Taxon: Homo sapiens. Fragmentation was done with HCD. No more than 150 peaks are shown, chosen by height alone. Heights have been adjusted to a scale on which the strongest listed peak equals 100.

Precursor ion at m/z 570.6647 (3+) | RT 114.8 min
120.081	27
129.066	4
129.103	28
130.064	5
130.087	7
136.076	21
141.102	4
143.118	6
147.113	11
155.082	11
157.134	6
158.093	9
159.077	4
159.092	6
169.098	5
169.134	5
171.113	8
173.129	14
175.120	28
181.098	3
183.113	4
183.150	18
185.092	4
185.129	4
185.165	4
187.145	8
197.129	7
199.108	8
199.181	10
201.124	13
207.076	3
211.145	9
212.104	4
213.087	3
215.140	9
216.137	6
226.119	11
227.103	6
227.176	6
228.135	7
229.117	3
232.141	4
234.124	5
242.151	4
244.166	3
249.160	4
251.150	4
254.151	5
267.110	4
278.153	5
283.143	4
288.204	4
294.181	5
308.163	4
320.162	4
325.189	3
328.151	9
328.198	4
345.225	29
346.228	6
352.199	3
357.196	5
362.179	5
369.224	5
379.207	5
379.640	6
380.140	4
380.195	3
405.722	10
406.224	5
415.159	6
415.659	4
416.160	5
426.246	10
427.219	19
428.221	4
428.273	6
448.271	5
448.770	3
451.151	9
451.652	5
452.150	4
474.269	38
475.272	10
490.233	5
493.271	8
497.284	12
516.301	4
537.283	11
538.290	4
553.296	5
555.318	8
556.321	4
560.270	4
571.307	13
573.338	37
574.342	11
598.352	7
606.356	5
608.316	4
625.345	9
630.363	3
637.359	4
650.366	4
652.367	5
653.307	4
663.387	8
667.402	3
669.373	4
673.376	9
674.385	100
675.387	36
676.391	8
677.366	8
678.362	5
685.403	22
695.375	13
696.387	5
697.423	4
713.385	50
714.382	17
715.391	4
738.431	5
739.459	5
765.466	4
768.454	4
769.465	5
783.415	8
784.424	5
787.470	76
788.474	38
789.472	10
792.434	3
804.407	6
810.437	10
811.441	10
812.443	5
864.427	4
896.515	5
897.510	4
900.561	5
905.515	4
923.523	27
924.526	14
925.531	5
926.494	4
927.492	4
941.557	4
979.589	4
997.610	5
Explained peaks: y6 674.385, y7 787.470, b7 713.385, y4 474.269, y7 isotope 788.474, y5 573.338, y6 isotope 675.387, y3 345.225, y1 175.120, b9 923.523, internal-PTLD 427.219, internal-PI-CO 183.150, b7 isotope 714.382, b9 isotope 924.526, internal-TV-CO 173.129, internal-TV 201.124, b7-H2O 695.375, y5 isotope 574.342, b8²⁺ 405.722, y7 2nd isotope 789.472, b8 810.437, b8 isotope 811.441, y4 isotope 475.272, internal-II-CO 199.181, internal-PI 211.145, internal-TL 215.140, y1-NH3 158.093, internal-GL 171.113, internal-TL-CO 187.145, y6 2nd isotope 676.391, internal-PT 199.108, internal-TL-H2O 197.129, b6 598.352, internal-GL-CO 143.118, internal-II 227.176, y3 isotope 346.228, internal-SK 216.137, b8 2nd isotope 812.443, y8 900.561, y7-H2O 769.465, b9 2nd isotope 925.531, b8²⁺ isotope 406.224, y9 997.610, b7²⁺ 357.196, y3-NH3 328.198, internal-PTLDPI 637.359, internal-PTLD isotope 428.221, b9-H2O 905.515, internal-DP-CO 185.092, y9-H2O 979.589, b7 2nd isotope 715.391, internal-TV-H2O 183.113, y2 288.204, b2 159.077, internal-DP 213.087, internal-PT-H2O 181.098, internal-LD 229.117, b8-H2O 792.434
Assignment: ASKPTLDPIITVEGLR, probability 99%
Formula: C76H132N20O24 | Calculated monoisotopic mass: 1708.9723 Da | Explained intensity: 59% | Source protein: Cysteine-rich protein 2-binding protein (KAT14, Q9H8E8) | Residues: 229-244 | Stretches of unproven order: A1-S2, K3-L6